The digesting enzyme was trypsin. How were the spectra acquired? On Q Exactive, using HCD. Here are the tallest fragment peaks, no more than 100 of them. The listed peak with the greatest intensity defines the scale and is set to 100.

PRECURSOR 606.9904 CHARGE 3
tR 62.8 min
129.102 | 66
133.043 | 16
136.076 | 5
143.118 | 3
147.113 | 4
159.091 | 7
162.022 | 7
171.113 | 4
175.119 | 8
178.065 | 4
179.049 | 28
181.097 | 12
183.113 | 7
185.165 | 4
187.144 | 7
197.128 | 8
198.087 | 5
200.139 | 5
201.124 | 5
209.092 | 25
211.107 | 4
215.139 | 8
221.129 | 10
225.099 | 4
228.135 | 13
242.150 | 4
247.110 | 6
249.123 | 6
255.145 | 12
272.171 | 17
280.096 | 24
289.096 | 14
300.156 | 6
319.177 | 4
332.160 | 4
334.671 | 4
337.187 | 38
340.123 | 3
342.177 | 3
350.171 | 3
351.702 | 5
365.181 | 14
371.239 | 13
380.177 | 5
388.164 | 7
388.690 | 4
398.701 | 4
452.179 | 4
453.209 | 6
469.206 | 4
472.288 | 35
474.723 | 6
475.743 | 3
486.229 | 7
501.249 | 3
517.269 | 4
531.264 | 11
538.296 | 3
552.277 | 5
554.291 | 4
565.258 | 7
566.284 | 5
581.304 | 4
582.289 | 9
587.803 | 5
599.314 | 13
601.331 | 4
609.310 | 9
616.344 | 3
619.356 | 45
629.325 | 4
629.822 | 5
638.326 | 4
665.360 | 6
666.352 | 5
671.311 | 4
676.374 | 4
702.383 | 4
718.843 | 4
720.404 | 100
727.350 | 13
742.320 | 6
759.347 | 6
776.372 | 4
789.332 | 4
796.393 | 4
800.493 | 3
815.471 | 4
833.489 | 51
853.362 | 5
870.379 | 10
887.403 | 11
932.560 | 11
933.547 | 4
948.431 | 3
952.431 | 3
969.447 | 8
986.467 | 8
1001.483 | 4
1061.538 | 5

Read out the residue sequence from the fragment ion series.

Neutral precursor mass: 1817.949 Da, from m/z 606.9904 at charge 3+.

y ions in order from the C-terminus, measured from water plus a proton (19.018):
y1 175.119: +156.101 = R
y2 272.171: +97.052 = P
y3 371.239: +99.068 = V
y4 472.288: +101.049 = T
y5 619.356: +147.068 = F
y6 720.404: +101.048 = T
y7 833.489: +113.085 = L/I
y8 932.560: +99.071 = V
Interval from the last y ion to the full peptide (MH+): 886.40 = a gap, left open

b ions read from the N-terminal end; the starting point is a proton (1.007):
b2 228.135: +227.128 = possibly A + R, or L/I + N, or Q + V
b3 342.177: +114.042 = N
b5 486.229: +144.052 = possibly G + S
b6 599.314: +113.085 = L/I
b7 759.347: +160.033 = C(+57.02)
b8 887.403: +128.056 = Q
b9 986.467: +99.064 = V

What the steps support is [227.128]N[144.052]LC(cam)QVLTFTVPR; they leave the rest open. L = Leu or Ile.

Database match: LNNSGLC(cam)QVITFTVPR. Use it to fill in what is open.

227.128: LN, 227.127 by calculation
144.052: SG, 144.053 by calculation
Calculated mass 1817.946 Da; observed 1817.949 Da.

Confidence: 99%
Fragment ions:
- 720.404: y6
- 833.489: y7
- 619.356: y5
- 472.288: y4
- 272.171: y2
- 133.043: imm(C(cam))
- 289.096: int. C(cam)Q
- 228.135: b2
- 371.239: y3
- 599.314: b6
- 255.145: y2-NH3
- 887.403: b8
- 932.560: y8
- 870.379: b8-NH3
- 221.129: int. TF-CO
- 582.289: b6-NH3
- 175.119: y1
- 986.467: b9
- 197.128: int. VP
- 969.447: b9-NH3
- 215.139: int. IT
- 183.113: int. TV-H2O
- 486.229: b5
- 187.144: int. IT-CO
- 388.164: int. C(cam)QV
- 742.320: b7-NH3
- 249.123: int. TF
- 759.347: b7
- 201.124: int. TV
- 200.139: a2
- 351.702: y6-H2O^2+
- 171.113: int. GL
- 581.304: b6-H2O
- 211.107: b2-NH3
- 815.471: y7-H2O
- 332.160: int. TFT-H2O
- 469.206: b5-NH3
- 501.249: int. LC(cam)QV
- 350.171: int. TFT
- 342.177: b3
- 143.118: int. GL-CO